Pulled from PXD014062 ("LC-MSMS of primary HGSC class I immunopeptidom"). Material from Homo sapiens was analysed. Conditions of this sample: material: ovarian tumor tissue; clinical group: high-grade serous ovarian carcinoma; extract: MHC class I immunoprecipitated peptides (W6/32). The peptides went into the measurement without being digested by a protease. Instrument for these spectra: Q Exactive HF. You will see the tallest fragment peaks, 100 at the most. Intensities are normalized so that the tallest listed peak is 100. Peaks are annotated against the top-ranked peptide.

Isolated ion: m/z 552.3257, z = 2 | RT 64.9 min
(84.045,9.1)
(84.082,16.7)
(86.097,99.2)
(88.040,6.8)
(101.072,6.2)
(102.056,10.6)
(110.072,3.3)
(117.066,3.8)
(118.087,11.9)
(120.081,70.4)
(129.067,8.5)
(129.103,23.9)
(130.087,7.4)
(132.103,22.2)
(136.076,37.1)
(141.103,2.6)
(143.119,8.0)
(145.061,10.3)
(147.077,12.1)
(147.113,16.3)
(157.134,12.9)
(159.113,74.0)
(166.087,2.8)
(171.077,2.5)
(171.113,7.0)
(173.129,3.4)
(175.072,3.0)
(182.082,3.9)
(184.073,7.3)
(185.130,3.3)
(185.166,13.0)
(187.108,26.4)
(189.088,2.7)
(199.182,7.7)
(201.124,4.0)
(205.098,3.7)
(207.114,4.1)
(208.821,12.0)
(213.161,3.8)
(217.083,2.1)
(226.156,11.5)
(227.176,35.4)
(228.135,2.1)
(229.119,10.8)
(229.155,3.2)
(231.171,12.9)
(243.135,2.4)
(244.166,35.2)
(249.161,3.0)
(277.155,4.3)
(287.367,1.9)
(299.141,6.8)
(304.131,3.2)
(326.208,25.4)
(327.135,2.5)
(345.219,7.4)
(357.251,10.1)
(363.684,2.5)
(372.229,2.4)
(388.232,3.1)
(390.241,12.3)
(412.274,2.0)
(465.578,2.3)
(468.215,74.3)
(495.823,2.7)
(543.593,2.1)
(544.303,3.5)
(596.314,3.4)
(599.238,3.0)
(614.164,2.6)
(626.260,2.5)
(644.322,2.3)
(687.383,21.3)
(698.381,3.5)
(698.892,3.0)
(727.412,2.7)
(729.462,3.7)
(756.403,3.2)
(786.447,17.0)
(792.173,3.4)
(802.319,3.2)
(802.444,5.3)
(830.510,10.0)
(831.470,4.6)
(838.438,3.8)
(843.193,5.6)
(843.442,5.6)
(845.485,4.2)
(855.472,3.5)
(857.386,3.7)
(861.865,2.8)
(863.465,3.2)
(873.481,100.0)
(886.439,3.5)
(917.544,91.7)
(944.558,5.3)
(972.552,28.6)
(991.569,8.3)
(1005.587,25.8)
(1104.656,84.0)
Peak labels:
ion	m/z
imm. L/I	86.097
y_1	132.103
a_2	159.113
b_2	187.108
y_2-18	213.161
y_2	231.171
y_7	729.462
b_8	802.444
y_8	830.510
a_9	845.485
b_9-18	855.472
b_9	873.481
y_9	917.544
a_10	944.558
b_10	972.552
Best candidate: SVSTARSIAVL (0.98)
Elemental formula: C47H86N14O16
Theoretical neutral mass: 1102.6346 Da
Mass error: +2.0 ppm
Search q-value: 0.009
Source protein: General transcription factor 3C polypeptide 4 (GTF3C4, Q9UKN8)
Position in protein: 79-89
Organism: Homo sapiens
Order not shown by the fragments: S1-V2, A5-I8